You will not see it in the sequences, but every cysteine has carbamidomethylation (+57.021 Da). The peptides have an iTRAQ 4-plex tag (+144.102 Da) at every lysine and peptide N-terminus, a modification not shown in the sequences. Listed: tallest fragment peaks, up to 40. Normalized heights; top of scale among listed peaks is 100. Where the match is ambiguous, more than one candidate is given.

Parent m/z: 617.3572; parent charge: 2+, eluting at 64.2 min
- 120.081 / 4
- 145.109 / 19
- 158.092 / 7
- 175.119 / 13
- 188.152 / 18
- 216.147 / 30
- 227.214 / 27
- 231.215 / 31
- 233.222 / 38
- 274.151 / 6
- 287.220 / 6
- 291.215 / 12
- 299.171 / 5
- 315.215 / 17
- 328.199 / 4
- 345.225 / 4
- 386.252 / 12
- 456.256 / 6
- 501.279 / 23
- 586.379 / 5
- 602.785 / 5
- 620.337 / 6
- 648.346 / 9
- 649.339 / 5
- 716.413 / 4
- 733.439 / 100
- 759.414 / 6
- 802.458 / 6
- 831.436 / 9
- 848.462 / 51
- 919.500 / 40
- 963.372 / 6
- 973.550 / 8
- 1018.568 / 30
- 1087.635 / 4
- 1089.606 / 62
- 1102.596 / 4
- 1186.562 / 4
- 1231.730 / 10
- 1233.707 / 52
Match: AVAN[Deamidated]FIQGLR (prob. 0.99)
PTMs: deamidation on N4; Chemical formula: C53[13C]3H92N15[15N]O15; Matched intensity: 65%; Backbone bonds with an ion: 7 of 9; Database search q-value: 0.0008; From protein: Cytochrome (cc4, A0A1D3GSQ2); Position in protein: 198-207; Taxon: Neisseria gonorrhoeae; Observed mass: 1232.700 Da; Stretches of unproven order: I6-Q7, G8-L9
Ions assigned:
120.081 imm F
145.109 intact tag
158.092 y1-NH3
175.119 y1
188.152 a1
216.147 b1
287.220 a2
299.171 internal IQG
315.215 b2
328.199 y3-NH3
345.225 y3
386.252 b3
456.256 y4-NH3
501.279 b4
648.346 b5
716.413 y6-NH3
733.439 y6
831.436 y7-NH3
848.462 y7
919.500 y8
1018.568 y9
1233.707 prec

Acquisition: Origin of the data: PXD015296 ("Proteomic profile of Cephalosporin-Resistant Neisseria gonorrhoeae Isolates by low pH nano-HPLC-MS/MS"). The biological source of the sample is Neisseria gonorrhoeae. Experimental condition: material: cells; medium: GC agar; time: 20 h growth; extract: whole-cell lysate, tryptic peptides; itraq channels: reference strain ATCC 49226 (114) and three cephalosporin-resistant clinical isolates (115, 116, 117). Protein cleavage by trypsin. The spectra were recorded on Q Exactive.